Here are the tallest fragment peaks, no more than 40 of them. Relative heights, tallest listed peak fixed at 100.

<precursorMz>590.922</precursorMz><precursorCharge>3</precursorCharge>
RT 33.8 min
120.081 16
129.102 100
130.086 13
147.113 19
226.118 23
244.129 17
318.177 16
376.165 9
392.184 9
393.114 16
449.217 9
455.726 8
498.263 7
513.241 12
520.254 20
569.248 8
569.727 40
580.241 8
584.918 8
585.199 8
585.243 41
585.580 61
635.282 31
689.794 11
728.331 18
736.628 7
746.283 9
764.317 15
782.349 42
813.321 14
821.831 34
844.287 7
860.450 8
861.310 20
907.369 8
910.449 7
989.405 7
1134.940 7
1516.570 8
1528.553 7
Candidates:
1. KDDEEEDKFDAMGNK - 99%
Elemental formula: C72H111N19O31S
Share of listed intensity explained: 77%
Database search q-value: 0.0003
Species: Candida albicans
Residues whose order the peaks leave open: D3-E6, G13-N14
Peak labels:
  120.081 imm F
  129.102 y1-H2O
  130.086 y1-NH3
  147.113 y1
  226.118 b2-H2O
  244.129 b2
  318.177 y3
  449.217 y4
  455.726 y8^2
  513.241 y9^2
  520.254 y5
  569.248 y10-NH3^2
  584.918 precursor-H2O^3
  585.243 precursor-NH3^3
  585.580 precursor-NH3^3 M+1
  635.282 y6
  746.283 b6
  764.317 y13^2
  782.349 y7
  813.321 y14-NH3^2
  821.831 y14^2
  844.287 b7-NH3
  861.310 b7
  910.449 y8
  989.405 b8

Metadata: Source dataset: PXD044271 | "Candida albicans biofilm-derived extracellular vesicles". The sample was sourced from Candida albicans. Digestion: trypsin. Spectra were acquired on Q Exactive HF.